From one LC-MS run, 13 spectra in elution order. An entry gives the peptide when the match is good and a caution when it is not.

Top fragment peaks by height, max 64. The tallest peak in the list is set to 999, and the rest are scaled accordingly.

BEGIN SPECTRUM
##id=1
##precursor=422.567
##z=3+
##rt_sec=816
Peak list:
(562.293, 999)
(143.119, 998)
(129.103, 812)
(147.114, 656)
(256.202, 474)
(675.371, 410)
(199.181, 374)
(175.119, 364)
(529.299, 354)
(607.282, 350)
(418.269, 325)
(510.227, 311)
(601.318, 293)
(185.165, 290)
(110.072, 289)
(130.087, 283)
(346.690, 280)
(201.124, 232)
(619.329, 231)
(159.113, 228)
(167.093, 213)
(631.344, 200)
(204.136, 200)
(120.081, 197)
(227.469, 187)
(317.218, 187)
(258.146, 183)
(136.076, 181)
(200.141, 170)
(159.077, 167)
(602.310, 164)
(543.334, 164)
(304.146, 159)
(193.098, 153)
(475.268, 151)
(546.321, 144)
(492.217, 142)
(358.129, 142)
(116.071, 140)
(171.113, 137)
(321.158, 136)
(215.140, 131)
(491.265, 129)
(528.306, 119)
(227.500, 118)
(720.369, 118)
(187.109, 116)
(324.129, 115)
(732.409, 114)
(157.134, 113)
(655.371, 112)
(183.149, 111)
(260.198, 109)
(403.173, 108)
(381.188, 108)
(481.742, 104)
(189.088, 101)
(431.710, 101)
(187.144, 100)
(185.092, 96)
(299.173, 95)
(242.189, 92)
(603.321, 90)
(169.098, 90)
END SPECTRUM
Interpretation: SVH[+57.0215]EPLQTGIK
How sure: weak, 60%
Other contenders: [+57.0215]-SVHEPLQTGIK (very weak, 10%)
The site of the modification is ambiguous.
What each peak is (first sequence): [(110.072, "immonium H"), (129.103, "y1-H2O+"), (130.087, "y1-NH3+"), (147.114, "y1+"), (159.113, "y3++"), (169.098, "b2-H2O+"), (187.109, "b2+"), (201.124, "y4-NH3++"), (260.198, "y2+"), (304.146, "b5++"), (317.218, "y3+"), (381.188, "b3+"), (418.269, "y4+"), (492.217, "b4-H2O+"), (510.227, "b4+"), (528.306, "y5-H2O+"), (529.299, "y5-NH3+"), (546.321, "y5+"), (607.282, "b5+"), (720.369, "b6+")]

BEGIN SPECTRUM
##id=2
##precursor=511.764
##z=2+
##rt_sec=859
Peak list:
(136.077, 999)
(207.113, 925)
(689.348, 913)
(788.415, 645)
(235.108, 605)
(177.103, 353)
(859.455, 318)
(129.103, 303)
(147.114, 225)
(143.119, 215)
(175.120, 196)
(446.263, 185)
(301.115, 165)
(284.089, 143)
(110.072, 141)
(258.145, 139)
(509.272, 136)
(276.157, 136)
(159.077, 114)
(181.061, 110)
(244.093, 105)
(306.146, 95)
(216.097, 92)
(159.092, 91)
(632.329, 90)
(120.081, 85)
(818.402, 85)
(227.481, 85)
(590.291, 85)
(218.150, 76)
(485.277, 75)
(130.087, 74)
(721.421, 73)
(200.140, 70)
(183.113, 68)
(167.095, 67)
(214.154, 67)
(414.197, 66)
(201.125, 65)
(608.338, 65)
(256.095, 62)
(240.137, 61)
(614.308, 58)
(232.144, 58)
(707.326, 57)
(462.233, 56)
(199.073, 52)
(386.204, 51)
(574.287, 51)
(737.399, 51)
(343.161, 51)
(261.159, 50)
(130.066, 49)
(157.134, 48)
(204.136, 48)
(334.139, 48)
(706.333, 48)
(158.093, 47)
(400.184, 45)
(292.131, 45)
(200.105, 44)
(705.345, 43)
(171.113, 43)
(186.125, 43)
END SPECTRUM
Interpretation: YAVGE[+57.0215]GIEK
How sure: moderate, 75%
Other contenders: -
What each peak is: [(129.103, "y1-H2O+"), (130.087, "y1-NH3+"), (136.077, "immonium Y"), (143.119, "internal-AV-CO"), (147.114, "y1+"), (171.113, "internal-AV"), (207.113, "a2+"), (216.097, "internal-GE[+57.0215]-CO"), (235.108, "b2+"), (244.093, "internal-GE[+57.0215]"), (258.145, "y2-H2O+"), (276.157, "y2+"), (301.115, "internal-GE[+57.0215]G"), (343.161, "internal-VGE[+57.0215]"), (386.204, "y7-NH3++"), (400.184, "internal-VGE[+57.0215]G"), (414.197, "internal-AVGE[+57.0215]"), (446.263, "y4+"), (632.329, "y5+"), (689.348, "y6+"), (788.415, "y7+"), (859.455, "y8+")]

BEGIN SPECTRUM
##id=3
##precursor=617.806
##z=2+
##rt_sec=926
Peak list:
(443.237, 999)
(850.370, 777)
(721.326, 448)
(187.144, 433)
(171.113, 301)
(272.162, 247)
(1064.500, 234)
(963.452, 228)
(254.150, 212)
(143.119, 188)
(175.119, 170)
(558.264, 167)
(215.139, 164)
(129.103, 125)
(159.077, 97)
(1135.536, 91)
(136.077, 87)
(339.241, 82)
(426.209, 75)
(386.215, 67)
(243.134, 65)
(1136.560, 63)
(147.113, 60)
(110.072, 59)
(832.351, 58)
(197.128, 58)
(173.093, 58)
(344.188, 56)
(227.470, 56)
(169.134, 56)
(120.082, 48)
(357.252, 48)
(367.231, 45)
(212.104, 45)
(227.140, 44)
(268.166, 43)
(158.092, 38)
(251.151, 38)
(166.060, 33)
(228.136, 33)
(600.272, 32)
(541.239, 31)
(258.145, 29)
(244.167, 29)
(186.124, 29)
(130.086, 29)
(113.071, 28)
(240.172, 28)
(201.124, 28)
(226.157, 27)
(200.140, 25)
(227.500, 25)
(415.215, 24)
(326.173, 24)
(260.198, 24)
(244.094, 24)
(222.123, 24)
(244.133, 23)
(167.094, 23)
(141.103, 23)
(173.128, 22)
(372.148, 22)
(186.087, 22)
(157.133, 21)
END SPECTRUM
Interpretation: none found

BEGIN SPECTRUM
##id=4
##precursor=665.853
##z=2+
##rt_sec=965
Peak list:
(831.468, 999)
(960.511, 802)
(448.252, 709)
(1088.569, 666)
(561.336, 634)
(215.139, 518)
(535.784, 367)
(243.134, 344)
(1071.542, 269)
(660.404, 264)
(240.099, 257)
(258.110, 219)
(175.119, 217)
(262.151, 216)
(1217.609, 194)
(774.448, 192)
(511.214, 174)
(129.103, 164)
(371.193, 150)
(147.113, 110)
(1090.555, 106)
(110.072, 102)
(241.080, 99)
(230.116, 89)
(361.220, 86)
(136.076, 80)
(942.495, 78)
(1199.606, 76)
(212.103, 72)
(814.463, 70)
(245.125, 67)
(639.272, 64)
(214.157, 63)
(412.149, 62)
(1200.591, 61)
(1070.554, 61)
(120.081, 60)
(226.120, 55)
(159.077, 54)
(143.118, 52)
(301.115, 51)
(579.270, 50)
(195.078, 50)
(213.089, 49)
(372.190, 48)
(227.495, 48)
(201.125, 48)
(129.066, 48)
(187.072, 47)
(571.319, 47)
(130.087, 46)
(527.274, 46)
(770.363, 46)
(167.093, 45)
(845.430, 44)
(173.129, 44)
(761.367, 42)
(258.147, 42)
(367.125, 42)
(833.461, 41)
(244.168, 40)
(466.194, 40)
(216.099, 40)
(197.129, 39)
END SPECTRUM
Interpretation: IEQEGNVISVSR
How sure: very strong, 99%
Other contenders: -
Mods: none
Calculated monoisotopic mass: 1329.6888 Da
What each peak is: [(159.077, "internal-EG-CO"), (173.129, "internal-IS-CO"), (175.119, "y1+"), (187.072, "internal-EG"), (201.125, "internal-IS"), (215.139, "a2+"), (240.099, "internal-EQ-H2O"), (243.134, "b2+"), (245.125, "y2-NH3+"), (258.110, "internal-EQ"), (262.151, "y2+"), (301.115, "internal-EGN"), (361.220, "y3+"), (371.193, "b3+"), (448.252, "y4+"), (535.784, "y10-H2O++"), (561.336, "y5+"), (660.404, "y6+"), (770.363, "b7+"), (774.448, "y7+"), (831.468, "y8+"), (942.495, "y9-H2O+"), (960.511, "y9+"), (1070.554, "y10-H2O+"), (1071.542, "y10-NH3+"), (1088.569, "y10+"), (1199.606, "y11-H2O+"), (1200.591, "y11-NH3+"), (1217.609, "y11+")]

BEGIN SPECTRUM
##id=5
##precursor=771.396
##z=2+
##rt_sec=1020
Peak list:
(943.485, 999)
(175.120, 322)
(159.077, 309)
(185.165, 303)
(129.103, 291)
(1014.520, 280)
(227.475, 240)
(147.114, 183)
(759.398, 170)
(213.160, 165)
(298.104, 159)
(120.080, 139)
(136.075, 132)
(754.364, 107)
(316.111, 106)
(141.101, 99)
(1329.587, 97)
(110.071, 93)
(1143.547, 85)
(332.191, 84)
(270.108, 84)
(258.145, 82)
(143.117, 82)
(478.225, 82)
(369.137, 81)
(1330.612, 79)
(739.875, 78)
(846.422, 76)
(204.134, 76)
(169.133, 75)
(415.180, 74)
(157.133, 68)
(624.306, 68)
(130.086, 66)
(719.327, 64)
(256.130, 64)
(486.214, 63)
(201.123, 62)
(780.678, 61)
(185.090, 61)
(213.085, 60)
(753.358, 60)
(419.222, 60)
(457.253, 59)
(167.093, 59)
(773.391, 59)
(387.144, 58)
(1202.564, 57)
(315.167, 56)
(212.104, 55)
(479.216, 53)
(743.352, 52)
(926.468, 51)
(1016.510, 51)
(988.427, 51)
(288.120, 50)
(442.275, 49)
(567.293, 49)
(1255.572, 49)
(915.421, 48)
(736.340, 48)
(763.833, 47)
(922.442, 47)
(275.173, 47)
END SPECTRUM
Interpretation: LVE[+57.0215]EAPSPALSSER
How sure: weak, 60%
Other contenders: LVEE[+57.0215]APSPALSSER (very weak, 10%); [+57.0215]-LVEEAPSPALSSER (very weak, 5%)
The site of the modification is ambiguous.
What each peak is (first sequence): [(175.120, "y1+"), (185.165, "a2+"), (213.160, "b2+"), (256.130, "internal-APS"), (415.180, "internal-VE[+57.0215]E"), (478.225, "y4+"), (759.398, "y7+"), (846.422, "y8+"), (926.468, "y9-NH3+"), (943.485, "y9+"), (1014.520, "y10+"), (1143.547, "y11+")]

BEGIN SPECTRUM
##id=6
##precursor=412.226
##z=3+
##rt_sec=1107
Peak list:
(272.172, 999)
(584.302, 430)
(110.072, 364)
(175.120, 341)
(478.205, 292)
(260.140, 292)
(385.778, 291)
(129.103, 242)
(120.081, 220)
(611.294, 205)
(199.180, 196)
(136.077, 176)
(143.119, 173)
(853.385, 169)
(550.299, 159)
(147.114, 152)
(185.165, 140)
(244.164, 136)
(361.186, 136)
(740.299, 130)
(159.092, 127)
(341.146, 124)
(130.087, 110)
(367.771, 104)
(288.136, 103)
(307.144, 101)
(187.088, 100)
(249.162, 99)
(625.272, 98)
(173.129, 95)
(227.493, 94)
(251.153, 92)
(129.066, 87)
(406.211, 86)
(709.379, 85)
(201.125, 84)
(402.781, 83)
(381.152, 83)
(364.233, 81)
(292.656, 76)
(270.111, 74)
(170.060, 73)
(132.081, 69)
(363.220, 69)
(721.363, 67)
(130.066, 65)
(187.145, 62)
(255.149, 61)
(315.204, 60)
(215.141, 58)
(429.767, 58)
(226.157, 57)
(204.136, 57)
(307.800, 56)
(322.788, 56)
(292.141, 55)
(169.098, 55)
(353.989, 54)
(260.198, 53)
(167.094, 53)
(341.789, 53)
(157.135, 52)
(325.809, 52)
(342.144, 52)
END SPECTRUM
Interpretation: TWLLHPD[+57.0215]APK
How sure: moderate, 75%
Other contenders: -
What each peak is: [(110.072, "immonium H"), (129.103, "y1-H2O+"), (130.087, "y1-NH3+"), (147.114, "y1+"), (159.092, "immonium W"), (226.157, "y2-H2O+"), (244.164, "y2+"), (260.140, "a2+"), (288.136, "b2+"), (292.656, "y5++"), (315.204, "y3+"), (341.146, "internal-PD[+57.0215]A"), (361.186, "y6++"), (364.233, "internal-LLH"), (478.205, "internal-HPD[+57.0215]A"), (584.302, "y5+"), (721.363, "y6+")]

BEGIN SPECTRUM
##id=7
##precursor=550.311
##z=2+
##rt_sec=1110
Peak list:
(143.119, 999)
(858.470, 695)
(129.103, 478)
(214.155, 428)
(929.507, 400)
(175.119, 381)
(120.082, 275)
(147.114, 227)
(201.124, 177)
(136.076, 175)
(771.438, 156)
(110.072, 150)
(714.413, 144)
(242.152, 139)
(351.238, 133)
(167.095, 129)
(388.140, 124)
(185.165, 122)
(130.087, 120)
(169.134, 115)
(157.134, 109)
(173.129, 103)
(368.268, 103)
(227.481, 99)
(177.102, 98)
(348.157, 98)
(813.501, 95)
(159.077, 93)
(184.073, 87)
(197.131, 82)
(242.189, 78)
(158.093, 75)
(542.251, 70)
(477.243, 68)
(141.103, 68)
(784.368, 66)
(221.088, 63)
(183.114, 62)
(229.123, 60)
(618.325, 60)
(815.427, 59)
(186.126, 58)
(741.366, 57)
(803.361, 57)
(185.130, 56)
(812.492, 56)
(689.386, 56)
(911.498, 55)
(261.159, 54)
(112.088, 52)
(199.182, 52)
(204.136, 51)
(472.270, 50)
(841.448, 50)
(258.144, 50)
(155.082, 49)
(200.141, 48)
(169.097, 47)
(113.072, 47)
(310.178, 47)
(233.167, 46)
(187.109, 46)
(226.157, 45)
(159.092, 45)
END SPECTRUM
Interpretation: [+57.0215]-IASGPEILSR
How sure: moderate, 75%
Other contenders: -
What each peak is: [(112.088, "immonium R-NH3"), (143.119, "a1+"), (155.082, "internal-GP"), (158.093, "y1-NH3+"), (159.077, "internal-AS"), (173.129, "internal-LS-CO"), (175.119, "y1+"), (183.114, "internal-LS-H2O"), (201.124, "internal-LS"), (214.155, "a2+"), (242.152, "b2+"), (714.413, "y6+"), (771.438, "y7+"), (841.448, "y8-NH3+"), (858.470, "y8+"), (911.498, "y9-H2O+"), (929.507, "y9+")]

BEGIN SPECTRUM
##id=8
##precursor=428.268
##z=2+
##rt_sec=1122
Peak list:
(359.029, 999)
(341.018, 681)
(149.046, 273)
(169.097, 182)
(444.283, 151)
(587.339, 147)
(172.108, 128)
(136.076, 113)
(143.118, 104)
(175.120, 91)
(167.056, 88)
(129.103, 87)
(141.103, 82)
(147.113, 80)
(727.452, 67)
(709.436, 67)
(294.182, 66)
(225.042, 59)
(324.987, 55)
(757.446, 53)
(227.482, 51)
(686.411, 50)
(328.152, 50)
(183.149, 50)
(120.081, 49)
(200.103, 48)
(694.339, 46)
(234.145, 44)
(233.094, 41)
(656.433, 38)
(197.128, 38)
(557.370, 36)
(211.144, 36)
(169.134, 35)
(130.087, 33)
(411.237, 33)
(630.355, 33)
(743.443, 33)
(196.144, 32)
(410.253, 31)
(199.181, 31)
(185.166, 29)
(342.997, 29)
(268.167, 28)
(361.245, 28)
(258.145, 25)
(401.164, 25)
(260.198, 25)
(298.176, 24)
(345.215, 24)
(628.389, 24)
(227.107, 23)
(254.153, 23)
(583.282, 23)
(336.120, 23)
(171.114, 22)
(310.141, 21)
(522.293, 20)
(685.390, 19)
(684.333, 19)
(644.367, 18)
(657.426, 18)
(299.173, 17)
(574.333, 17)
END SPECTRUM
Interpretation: [+57.0215]-AAVLPLSK
How sure: very weak, 35%
Other contenders: -
What each peak is: [(129.103, "y1-H2O+"), (130.087, "y1-NH3+"), (147.113, "y1+"), (172.108, "a2+"), (200.103, "b2+"), (234.145, "y2+"), (299.173, "b3+"), (444.283, "y4+"), (557.370, "y5+"), (656.433, "y6+"), (709.436, "b7+")]

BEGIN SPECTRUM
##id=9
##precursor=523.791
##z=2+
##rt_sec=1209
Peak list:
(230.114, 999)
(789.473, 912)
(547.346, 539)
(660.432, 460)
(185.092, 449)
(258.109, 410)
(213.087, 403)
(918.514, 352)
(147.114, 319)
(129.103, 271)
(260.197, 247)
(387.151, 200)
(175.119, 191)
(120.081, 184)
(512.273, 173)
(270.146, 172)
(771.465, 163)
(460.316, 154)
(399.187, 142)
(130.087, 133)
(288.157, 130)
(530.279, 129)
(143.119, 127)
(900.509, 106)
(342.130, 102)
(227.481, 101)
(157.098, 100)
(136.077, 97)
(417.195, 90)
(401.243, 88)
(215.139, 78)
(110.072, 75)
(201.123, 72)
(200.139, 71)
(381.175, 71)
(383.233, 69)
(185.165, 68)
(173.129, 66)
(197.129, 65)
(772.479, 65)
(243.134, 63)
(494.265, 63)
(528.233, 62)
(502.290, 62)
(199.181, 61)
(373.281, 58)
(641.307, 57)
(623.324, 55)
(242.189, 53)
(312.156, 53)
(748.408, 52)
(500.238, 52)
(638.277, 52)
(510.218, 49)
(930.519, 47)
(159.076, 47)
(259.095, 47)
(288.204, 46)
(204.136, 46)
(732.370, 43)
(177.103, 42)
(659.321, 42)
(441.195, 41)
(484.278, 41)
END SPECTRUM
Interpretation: [+57.0215]-AEEISSLIK
How sure: moderate, 80%
Other contenders: AE[+57.0215]EISSLIK (very weak, 5%)
The site of the modification is ambiguous.
What each peak is (first sequence): [(129.103, "y1-H2O+"), (130.087, "y1-NH3+"), (147.114, "y1+"), (173.129, "internal-IS-CO"), (201.123, "internal-IS"), (215.139, "internal-EI-CO"), (230.114, "a2+"), (242.189, "y2-H2O+"), (243.134, "internal-EI"), (258.109, "b2+"), (259.095, "internal-EE"), (260.197, "y2+"), (270.146, "internal-ISS-H2O"), (288.157, "internal-ISS"), (373.281, "y3+"), (387.151, "b3+"), (401.243, "internal-ISSL"), (460.316, "y4+"), (500.238, "b4+"), (547.346, "y5+"), (660.432, "y6+"), (771.465, "y7-H2O+"), (789.473, "y7+"), (900.509, "y8-H2O+"), (918.514, "y8+")]

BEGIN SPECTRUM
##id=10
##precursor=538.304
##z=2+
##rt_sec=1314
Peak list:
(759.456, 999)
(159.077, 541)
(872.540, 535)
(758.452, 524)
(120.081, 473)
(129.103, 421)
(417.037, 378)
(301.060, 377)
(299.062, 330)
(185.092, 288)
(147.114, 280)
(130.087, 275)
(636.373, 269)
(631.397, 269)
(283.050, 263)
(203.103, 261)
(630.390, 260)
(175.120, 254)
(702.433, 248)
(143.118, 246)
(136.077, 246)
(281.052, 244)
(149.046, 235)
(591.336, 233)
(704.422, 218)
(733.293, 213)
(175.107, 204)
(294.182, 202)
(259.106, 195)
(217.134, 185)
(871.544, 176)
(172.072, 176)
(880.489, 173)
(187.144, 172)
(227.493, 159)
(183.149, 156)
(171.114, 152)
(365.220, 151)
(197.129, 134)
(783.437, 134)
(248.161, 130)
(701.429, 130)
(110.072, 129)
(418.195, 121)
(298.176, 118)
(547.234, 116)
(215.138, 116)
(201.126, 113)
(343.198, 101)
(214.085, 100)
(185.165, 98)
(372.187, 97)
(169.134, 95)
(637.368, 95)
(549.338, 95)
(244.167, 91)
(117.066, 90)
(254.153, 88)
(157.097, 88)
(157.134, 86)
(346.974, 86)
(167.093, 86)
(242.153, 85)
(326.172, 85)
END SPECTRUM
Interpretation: [+57.0215]-SNIITEITK
How sure: very weak, 35%
Other contenders: -
What each peak is: [(117.066, "a1+"), (129.103, "y1-H2O+"), (130.087, "y1-NH3+"), (147.114, "y1+"), (248.161, "y2+"), (259.106, "b2+"), (372.187, "b3+"), (591.336, "y5+"), (704.422, "y6+")]

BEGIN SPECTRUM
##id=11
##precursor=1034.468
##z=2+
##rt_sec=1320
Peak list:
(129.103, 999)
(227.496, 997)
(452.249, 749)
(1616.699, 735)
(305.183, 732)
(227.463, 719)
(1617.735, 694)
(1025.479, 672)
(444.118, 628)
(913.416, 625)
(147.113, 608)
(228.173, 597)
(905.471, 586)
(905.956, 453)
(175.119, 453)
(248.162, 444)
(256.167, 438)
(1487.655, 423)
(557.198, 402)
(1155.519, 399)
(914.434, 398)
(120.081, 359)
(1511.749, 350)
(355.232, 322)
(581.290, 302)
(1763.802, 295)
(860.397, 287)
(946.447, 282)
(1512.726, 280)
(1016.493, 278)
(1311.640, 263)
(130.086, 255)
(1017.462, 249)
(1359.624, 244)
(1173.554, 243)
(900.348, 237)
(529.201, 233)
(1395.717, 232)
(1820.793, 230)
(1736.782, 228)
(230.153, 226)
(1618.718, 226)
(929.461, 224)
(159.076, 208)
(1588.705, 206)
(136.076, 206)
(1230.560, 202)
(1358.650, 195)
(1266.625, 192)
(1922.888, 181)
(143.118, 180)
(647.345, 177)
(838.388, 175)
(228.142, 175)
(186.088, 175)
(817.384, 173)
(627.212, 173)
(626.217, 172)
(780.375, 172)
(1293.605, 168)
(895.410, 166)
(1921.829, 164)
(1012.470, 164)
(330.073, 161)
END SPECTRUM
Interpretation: C[+39.9949]DANISIRPYGQEEFGTK
How sure: moderate, 75%
Other contenders: -
What each peak is: [(120.081, "immonium F"), (129.103, "y1-H2O+"), (130.086, "y1-NH3+"), (136.076, "immonium Y"), (147.113, "y1+"), (159.076, "internal-GT"), (186.088, "internal-AN"), (230.153, "y2-H2O+"), (248.162, "y2+"), (305.183, "y3+"), (330.073, "b3+"), (444.118, "b4+"), (452.249, "y4+"), (557.198, "b5+"), (581.290, "y5+"), (626.217, "b6-H2O+"), (627.212, "b6-NH3+"), (838.388, "y7+"), (895.410, "y8+"), (905.471, "y16++"), (913.416, "b8+"), (1025.479, "parent-H2O++"), (1155.519, "y10+"), (1173.554, "b10+"), (1230.560, "b11+"), (1293.605, "y11-H2O+"), (1311.640, "y11+"), (1487.655, "b13+"), (1511.749, "y13+"), (1588.705, "a14+"), (1616.699, "b14+"), (1763.802, "b15+"), (1820.793, "b16+"), (1921.829, "b17+")]

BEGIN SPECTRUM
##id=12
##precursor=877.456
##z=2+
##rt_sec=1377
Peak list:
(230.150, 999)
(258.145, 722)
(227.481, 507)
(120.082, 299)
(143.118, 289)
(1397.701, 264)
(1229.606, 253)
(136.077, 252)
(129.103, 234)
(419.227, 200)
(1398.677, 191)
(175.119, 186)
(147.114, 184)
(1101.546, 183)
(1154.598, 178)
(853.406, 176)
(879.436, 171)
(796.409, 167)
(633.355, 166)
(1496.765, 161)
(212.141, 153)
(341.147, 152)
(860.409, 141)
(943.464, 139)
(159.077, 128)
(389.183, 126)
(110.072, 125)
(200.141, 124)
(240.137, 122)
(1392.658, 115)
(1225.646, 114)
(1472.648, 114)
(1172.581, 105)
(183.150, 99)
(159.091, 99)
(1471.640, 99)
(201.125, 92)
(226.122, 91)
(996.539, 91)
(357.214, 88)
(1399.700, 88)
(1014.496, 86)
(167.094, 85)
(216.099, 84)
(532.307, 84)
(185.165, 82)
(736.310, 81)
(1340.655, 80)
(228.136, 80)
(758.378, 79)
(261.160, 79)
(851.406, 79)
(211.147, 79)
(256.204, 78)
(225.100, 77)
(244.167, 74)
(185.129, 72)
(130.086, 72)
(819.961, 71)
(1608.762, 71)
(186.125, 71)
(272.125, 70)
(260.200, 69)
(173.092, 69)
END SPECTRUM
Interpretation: [+57.0215]-SLVGDAGTSLYTIGSQK
How sure: moderate, 65%
Other contenders: -
What each peak is: [(129.103, "y1-H2O+"), (130.086, "y1-NH3+"), (136.077, "immonium Y"), (147.114, "y1+"), (159.077, "internal-GT"), (201.125, "internal-SL"), (216.099, "internal-SQ"), (230.150, "a2+"), (240.137, "b2-H2O+"), (258.145, "b2+"), (272.125, "internal-VGD"), (357.214, "b3+"), (419.227, "y4+"), (532.307, "y5+"), (633.355, "y6+"), (758.378, "b8+"), (796.409, "y7+"), (996.539, "y9+"), (1154.598, "y11+"), (1225.646, "y12+"), (1340.655, "y13+"), (1397.701, "y14+"), (1496.765, "y15+")]

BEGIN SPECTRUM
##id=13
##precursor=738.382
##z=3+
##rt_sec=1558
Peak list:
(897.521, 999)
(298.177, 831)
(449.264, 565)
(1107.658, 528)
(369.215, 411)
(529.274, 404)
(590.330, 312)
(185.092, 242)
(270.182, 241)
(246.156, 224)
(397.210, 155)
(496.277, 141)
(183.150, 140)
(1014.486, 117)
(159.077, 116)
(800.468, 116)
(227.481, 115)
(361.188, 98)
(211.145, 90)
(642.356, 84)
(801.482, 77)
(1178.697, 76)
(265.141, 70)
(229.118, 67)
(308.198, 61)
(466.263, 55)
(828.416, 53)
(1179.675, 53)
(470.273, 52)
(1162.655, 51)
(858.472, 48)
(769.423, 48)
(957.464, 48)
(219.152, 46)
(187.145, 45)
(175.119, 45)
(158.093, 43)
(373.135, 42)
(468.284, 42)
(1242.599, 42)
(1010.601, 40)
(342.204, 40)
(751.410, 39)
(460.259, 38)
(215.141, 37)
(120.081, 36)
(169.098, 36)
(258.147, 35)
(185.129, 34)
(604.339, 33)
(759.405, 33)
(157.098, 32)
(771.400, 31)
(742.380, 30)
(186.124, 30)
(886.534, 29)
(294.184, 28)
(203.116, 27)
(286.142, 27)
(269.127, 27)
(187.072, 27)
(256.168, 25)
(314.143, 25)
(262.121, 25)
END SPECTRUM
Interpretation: VFNVLGEVIDLGEE[+57.0215]IPADAR
How sure: weak, 40%
Other contenders: VFNVLGEVIDLGE[+57.0215]EIPADAR (very weak, 30%)
The site of the modification is ambiguous.
What each peak is (first sequence): [(120.081, "immonium F"), (158.093, "y1-NH3+"), (175.119, "y1+"), (219.152, "a2+"), (246.156, "y2+"), (265.141, "y5++"), (361.188, "b3+"), (460.259, "b4+"), (529.274, "y5+"), (642.356, "y6+"), (742.380, "b7-NH3+"), (759.405, "b7+"), (828.416, "y7+"), (858.472, "b8+"), (957.464, "y8+"), (1014.486, "y9+"), (1242.599, "y11+")]

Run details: Proteolysis: trypsin. The instrument in this experiment was Q Exactive HF; ions were fragmented by HCD.